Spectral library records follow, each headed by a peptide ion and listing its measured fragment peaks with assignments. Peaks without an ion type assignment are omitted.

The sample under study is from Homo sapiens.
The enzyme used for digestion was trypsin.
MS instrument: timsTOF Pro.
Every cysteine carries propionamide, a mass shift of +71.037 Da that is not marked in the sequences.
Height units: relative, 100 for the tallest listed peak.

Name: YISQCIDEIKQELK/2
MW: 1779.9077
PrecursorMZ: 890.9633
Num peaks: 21
277.158 3 b2+
346.175 2 b3-H2O+
364.184 2 b3+
474.238 2 b4-H2O+
500.281 2 y4-NH3+
628.378 1 y5-NH3+
636.831 1 y10-NH3++
645.395 6 y5+
696.855 1 b11++
758.485 1 y6+
809.432 1 y13++
809.932 2 y13++ M+1
894.408 1 b7+
1002.544 5 y8+
1023.434 3 b8+
1115.626 6 y9+
1136.524 1 b9+
1289.659 1 y10+
1400.723 4 y11-NH3+
1504.765 26 y12+
1780.919 100 p+
Estimated confidence: high, 99%

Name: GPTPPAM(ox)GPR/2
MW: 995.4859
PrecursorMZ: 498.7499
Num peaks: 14
274.134 10 y5++
329.195 9 y3+
371.189 29 y7++
476.229 18 y4+
483.270 18 y5-CH4SO+
503.256 7 b6-H2O+
521.269 11 b6+
547.271 19 y5+
580.321 48 y6-CH4SO+
644.319 71 y6+
677.374 80 y7-CH4SO+
741.373 100 y7+
778.415 27 y8-CH4SO+
842.416 39 y8+
Estimated confidence: high, 99%

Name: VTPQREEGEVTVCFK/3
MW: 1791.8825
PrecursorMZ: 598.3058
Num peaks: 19
468.227 7 y3+
504.744 1 b9-H2O++
513.745 2 b9++
554.775 2 b10-NH3++
563.279 2 b10++
567.294 5 y4+
668.348 10 y5+
684.336 2 y11++
697.323 2 internal PQREEG
739.358 2 y12-H2O++
748.359 1 y12++
767.415 4 y6+
896.453 1 y7+
1009.472 1 b9-NH3+
1026.484 3 b9+
1125.557 2 b10+
1574.768 6 y13-H2O+
1592.777 100 y13+
1693.822 5 y14+
Estimated confidence: high, 99%